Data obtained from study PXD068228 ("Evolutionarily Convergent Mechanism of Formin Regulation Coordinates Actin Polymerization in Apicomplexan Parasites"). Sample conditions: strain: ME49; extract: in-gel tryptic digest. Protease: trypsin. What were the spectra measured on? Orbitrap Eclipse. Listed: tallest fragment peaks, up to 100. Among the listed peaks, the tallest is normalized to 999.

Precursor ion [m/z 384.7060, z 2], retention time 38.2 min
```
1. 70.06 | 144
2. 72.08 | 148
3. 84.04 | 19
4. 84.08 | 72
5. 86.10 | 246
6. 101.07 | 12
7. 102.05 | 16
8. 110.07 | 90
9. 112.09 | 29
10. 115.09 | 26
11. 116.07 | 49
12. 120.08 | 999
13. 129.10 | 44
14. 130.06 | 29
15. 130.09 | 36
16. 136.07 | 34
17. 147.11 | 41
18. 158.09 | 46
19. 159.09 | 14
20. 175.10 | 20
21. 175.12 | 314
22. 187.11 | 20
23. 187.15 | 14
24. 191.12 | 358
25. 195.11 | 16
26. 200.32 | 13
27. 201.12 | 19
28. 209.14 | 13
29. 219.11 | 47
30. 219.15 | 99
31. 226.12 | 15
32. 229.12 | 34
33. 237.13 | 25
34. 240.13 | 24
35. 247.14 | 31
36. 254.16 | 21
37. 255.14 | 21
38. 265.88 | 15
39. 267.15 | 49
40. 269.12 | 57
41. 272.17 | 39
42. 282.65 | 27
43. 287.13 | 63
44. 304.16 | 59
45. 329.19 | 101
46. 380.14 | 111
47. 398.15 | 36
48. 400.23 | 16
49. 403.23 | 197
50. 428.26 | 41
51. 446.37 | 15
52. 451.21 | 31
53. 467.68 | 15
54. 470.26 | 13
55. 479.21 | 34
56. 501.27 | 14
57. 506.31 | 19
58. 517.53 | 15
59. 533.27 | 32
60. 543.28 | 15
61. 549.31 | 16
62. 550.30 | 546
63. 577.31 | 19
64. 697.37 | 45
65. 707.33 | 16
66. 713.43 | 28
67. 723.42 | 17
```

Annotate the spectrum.
84.08: imm. K-NH3
120.08: imm. F
129.10: y1-H2O
130.09: y1-NH3
147.11: y1
191.12: a2
201.12: y2-NH3
219.11: b2
403.23: y5
533.27: y6-NH3
550.30: y6
697.37: y7

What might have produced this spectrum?
AFFGGAAK
Match probability: 95%

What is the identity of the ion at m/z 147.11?
Ion: y1. m/z: 147.11. Corresponds to the last residue (K), charge 1+.

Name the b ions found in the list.
b2.

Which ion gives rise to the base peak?
Ion imm. F is the peak at m/z 120.08: the immonium ion of phenylalanine.